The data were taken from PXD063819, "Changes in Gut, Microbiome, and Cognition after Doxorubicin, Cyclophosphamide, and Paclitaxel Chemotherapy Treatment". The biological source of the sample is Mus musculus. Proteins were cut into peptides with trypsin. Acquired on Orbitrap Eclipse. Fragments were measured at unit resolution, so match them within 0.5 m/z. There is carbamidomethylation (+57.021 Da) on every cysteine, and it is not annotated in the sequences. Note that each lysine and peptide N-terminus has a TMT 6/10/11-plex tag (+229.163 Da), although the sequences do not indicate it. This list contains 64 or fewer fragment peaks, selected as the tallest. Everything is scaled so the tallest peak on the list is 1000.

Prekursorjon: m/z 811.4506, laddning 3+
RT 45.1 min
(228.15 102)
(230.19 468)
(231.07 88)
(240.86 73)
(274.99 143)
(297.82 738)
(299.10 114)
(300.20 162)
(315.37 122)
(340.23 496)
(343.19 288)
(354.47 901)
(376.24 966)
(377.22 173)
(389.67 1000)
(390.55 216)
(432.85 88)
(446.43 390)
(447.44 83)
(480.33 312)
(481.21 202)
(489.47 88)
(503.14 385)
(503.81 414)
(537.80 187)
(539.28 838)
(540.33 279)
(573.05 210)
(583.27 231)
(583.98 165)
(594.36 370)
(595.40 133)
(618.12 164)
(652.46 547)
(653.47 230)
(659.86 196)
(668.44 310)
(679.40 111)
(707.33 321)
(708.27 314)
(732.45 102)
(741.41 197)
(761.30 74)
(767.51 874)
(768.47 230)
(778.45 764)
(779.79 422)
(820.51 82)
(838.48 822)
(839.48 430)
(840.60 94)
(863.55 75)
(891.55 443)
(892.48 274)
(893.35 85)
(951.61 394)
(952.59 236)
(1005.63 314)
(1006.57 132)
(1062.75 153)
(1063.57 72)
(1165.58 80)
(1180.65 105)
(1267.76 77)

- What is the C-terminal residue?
  Lysine, written K.

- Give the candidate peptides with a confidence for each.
  1) IHNLALNCSTQLADLYK, 99%

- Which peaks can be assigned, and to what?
  b2++ 240.86, b3++ 297.82, b1 343.19, b4++ 354.47, y1 376.24, y1 iso1 377.22, b5++ 389.67, b6++ 446.43, b2 480.33, y2 539.28, y2 iso1 540.33, b8++ 583.27, b3 594.36, b3 iso1 595.40, y3 652.46, y3 iso1 653.47, b10-H2O++ 668.44, a4 679.40, b4 707.33, b11-H2O++ 732.45, b11++ 741.41, b5-NH3 761.30, y4 767.51, y4 iso1 768.47, b5 778.45, y5-H2O 820.51, y5 838.48, y5 iso1 839.48, b6 891.55, b6 iso1 892.48, y6 951.61, y6 iso1 952.59, b7 1005.63, b7 iso1 1006.57, b8 1165.58, y8 1180.65, y9 1267.76

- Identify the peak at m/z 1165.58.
  It is b8 at m/z 1165.58: the first 8 residues (IHNLALNC), charge 1+.

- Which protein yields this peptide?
  SEC24 homolog D, COPII coat complex component (Sec24d, Q6NXL1), residues 762 to 778.

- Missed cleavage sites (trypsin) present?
  Missed cleavages: none.